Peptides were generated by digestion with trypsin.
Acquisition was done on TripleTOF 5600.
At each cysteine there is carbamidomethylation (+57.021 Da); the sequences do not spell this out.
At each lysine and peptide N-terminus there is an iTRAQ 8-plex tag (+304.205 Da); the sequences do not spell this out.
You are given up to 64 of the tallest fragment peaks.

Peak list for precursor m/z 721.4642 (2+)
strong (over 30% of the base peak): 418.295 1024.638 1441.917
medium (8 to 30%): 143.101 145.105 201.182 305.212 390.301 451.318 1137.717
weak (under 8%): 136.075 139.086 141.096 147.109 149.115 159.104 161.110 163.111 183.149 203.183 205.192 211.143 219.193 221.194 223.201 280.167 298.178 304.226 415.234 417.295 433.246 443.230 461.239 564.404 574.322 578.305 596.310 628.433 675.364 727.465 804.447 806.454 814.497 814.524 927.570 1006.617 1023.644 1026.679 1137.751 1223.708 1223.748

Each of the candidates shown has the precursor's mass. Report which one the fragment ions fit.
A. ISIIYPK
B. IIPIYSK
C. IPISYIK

C
Matched b and y ions stand at 3 for A, 5 for B and 8 for C.

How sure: confident
Explained peaks: 136.075 (immonium Y), 183.149 (internal PI-CO), 211.143 (internal PI), 280.167 (internal PIS-H2O), 298.178 (internal PIS), 305.212 (whole tag), 390.301 (a1), 418.295 (b1), 451.318 (y1), 461.239 (internal PISY), 564.404 (y2), 574.322 (internal PISYI), 628.433 (b3), 727.465 (y3), 814.497 (y4), 927.570 (y5), 1006.617 (y6-H2O), 1024.638 (y6), 1441.917 (precursor)